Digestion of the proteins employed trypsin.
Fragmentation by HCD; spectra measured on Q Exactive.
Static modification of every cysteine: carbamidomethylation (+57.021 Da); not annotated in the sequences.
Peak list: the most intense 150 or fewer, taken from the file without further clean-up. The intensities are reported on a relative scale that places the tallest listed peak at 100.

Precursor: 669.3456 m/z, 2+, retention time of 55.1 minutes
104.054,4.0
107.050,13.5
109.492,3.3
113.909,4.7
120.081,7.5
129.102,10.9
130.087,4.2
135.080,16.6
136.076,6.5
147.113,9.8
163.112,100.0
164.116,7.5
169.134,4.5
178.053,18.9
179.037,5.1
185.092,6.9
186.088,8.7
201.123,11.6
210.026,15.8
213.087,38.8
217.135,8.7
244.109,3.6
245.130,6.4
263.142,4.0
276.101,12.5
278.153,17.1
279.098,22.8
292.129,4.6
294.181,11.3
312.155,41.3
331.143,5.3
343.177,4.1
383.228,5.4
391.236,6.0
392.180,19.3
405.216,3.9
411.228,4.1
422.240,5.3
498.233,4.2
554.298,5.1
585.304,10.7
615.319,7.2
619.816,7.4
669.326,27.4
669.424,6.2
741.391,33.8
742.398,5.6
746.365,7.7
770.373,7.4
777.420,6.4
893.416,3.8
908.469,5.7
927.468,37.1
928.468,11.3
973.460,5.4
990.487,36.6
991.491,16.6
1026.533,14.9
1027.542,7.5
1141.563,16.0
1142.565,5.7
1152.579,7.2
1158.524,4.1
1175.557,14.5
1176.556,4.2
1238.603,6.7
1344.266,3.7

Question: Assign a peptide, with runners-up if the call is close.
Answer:
* VPDVWGVYQFK	0.99

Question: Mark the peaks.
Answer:
imm F: 120.081
y1-H2O+: 129.102
y1-NH3+: 130.087
imm Y: 136.076
y1+: 147.113
a2+: 169.134
y2+: 294.181
b3+: 312.155
VWG internal: 343.177
a4+: 383.228
y3-NH3+: 405.216
b4+: 411.228
y3+: 422.240
PDVW internal: 498.233
y4+: 585.304
y10++: 619.816
y6+: 741.391
y6+ isotope: 742.398
y7+: 927.468
y7+ isotope: 928.468
y8+: 1026.533
y8+ isotope: 1027.542
y9+: 1141.563
y9+ isotope: 1142.565
y10+: 1238.603

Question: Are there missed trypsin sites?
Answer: None present.